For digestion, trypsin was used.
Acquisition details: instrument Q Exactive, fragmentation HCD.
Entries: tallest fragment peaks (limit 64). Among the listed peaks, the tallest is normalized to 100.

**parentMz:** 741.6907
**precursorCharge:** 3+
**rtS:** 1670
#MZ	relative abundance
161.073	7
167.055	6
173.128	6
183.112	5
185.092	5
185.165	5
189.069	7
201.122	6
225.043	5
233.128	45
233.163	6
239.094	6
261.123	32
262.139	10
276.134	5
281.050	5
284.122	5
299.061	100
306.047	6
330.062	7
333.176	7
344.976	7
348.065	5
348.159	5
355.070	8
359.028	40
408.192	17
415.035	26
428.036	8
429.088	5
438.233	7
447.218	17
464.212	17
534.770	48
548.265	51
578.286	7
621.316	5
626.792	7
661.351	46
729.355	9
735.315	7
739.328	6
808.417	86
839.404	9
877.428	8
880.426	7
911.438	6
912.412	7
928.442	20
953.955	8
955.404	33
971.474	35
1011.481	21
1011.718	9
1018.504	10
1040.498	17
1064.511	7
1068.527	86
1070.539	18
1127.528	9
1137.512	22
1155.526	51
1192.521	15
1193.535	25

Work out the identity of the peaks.
  262.14 y2 +DK
  333.18 y3 +A
  447.22 y4 +N
  548.27 y5 +T
  661.35 y6 +I
  808.42 y7 +F
  971.47 y8 +Y
  1068.53 y9 +P
  534.77 y9++
  578.29 y10++ +S
  880.43 y15++
  953.96 y16++ +F
  189.07 b2 +GM
  735.32 b6
  955.40 b8 +GY
  1155.53 b10 +LS
  626.79 b11++ +P
  1137.51 b10-H2O
  161.07 a2
  1127.53 a10
  173.13 int LS-CO
  183.11 int LS-H2O
  185.09 int SP
  201.12 int LS
  233.13 int PY-CO
  261.12 int PY
  276.13 int QF
  408.19 int PYF

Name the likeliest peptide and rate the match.
1. GMQFDRGYLSPYFITNADK | firm, 99%